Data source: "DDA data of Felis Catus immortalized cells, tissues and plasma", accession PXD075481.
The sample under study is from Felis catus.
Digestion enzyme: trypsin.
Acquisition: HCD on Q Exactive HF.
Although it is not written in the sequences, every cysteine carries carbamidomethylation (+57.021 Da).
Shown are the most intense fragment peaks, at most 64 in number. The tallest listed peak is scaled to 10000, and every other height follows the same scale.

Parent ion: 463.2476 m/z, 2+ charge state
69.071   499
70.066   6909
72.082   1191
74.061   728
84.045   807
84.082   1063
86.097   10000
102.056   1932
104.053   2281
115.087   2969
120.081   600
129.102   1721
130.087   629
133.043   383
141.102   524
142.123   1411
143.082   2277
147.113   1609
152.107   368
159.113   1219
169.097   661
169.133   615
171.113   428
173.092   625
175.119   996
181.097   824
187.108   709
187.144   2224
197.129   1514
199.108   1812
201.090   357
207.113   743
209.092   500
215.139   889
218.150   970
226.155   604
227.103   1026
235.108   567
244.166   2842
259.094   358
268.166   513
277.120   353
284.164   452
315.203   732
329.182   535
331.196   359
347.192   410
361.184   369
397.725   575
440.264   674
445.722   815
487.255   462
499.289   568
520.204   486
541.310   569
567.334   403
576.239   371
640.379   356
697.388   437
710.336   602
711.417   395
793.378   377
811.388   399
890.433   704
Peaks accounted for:
- y_1+ +K, 147.113
- y_2+ +P, 244.166
- y_3+ +A, 315.203
- y_5+ +PS, 499.289
- y_7+ +PT, 697.388
- y_8++ +P, 397.725
- y_1-H2O+, 129.102
- y_1-NH3+, 130.087
- y_2-H2O+, 226.155
- imm(P), 70.066
- imm(T), 74.061
- imm(K-NH3), 84.082
- imm(M), 104.053
Proposed peptide: MPPTPSAPK (confident, 99%)
Chemical formula: C41H68N10O12S | Calculated monoisotopic mass: 924.4739 Da | Precursor mass error: +7.3 ppm | Intensity explained: 29% | Cleavages seen: 6 of 8 | Source protein: Piccolo presynaptic cytomatrix protein (PCLO, A0ABI7YPI8) | Location: 1150-1158 | Organism: Felis catus | Observed mass: 924.481 Da | Stretches of unproven order: P3-T4, P5-S6